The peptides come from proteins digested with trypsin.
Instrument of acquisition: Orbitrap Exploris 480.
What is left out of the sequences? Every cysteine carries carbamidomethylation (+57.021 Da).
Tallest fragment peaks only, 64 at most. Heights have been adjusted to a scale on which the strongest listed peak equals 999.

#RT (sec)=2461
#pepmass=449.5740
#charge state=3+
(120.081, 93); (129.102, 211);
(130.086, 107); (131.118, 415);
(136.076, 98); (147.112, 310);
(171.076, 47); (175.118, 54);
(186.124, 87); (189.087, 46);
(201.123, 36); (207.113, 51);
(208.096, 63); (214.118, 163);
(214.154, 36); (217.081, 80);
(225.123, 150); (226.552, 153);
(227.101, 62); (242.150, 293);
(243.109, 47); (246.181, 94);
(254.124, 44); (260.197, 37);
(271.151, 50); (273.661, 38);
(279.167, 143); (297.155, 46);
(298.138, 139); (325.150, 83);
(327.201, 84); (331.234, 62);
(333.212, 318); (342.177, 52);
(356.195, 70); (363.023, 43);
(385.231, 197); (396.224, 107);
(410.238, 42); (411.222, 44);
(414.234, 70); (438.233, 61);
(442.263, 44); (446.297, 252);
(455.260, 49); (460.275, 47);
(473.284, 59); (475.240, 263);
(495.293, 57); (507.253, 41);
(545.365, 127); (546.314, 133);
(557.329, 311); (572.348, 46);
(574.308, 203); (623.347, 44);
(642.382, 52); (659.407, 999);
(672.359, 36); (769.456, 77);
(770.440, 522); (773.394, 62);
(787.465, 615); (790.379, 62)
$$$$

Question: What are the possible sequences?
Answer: NRFGVTDPEALK
Assignment confidence: 0.99

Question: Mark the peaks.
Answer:
557.329 → y5
147.112 → y1
475.240 → b4
129.102 → y1-H2O
574.308 → b5
279.167 → y5²⁺
298.138 → PEA internal
546.314 → a5
130.086 → y1-NH3
120.081 → imm(F)
331.234 → y3
773.394 → y7
790.379 → b7
271.151 → b2
460.275 → y4
442.263 → y4-H2O
254.124 → b2-NH3
411.222 → PEAL internal
260.197 → y2
672.359 → y6

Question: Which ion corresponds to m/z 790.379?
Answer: m/z 790.379 represents b7, namely the first 7 residues (NRFGVTD), charge 1+.

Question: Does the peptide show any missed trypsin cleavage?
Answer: Yes; the enzyme missed 1, after R2.

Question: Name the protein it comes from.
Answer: Methylmalonyl-CoA mutase (CBS1_07760, A0ABX5QT30), residues 308 to 319.